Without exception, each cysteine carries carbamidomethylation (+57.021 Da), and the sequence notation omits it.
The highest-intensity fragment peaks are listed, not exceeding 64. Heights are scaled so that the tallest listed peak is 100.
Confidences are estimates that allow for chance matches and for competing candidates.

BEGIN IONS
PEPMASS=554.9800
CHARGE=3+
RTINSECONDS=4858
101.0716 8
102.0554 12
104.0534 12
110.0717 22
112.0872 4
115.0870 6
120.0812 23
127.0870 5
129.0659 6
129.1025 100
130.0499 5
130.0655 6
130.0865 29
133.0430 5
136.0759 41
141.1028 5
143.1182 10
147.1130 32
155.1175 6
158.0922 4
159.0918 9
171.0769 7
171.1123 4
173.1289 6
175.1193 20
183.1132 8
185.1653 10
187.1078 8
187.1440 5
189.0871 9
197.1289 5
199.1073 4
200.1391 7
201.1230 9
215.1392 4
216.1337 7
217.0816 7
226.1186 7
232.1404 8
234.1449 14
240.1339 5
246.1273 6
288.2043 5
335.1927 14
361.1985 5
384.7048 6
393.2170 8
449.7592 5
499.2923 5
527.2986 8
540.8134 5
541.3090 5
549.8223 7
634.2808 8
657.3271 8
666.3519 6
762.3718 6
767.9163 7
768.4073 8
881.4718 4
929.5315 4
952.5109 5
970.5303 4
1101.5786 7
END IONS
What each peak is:
M immonium 104.0534
R-NH3 immonium 112.0872
y1-H2O+ 129.1025
y1-NH3+ 130.0865
y1+ 147.1130
b2-NH3+ 183.1132
b2+ 200.1391
y2-H2O+ 216.1337
y2+ 234.1449
y3+ 335.1927
b7-NH3++ 384.7048
b7++ 393.2170
b8++ 449.7592
b9++ 499.2923
b10-H2O++ 540.8134
b10-NH3++ 541.3090
b10++ 549.8223
y6+ 666.3519
y14++ 767.9163
b7-NH3+ 768.4073
Proposed sequence: KANTRVDLVTMVTSK
Confidence: very strong, 99%
Close rivals: none close
Mods: none
Elemental formula: C70H127N21O23S
Monoisotopic mass: 1661.9134 Da
Matched intensity: 44%
Bonds covered: 9 of 14
Source protein: Glutamine-dependent NAD(+) synthetase (NADSYN1, Q6IA69)
Position in protein: 208-222
Species: Homo sapiens

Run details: The biological source of the sample is Homo sapiens. PBMCs cultured untreated; cytoplasmic protein fraction isolated, digested and analysed by LC-MS/MS on a Q Exactive high-resolution mass spectrometer. Recorded for this sample: material: peripheral blood mononuclear cells; treatment: untreated control; extract: cytoplasmic proteins; method: LC-MS/MS, Q Exactive. Proteins were cut into peptides with trypsin. The technique used to fragment the peptides was HCD.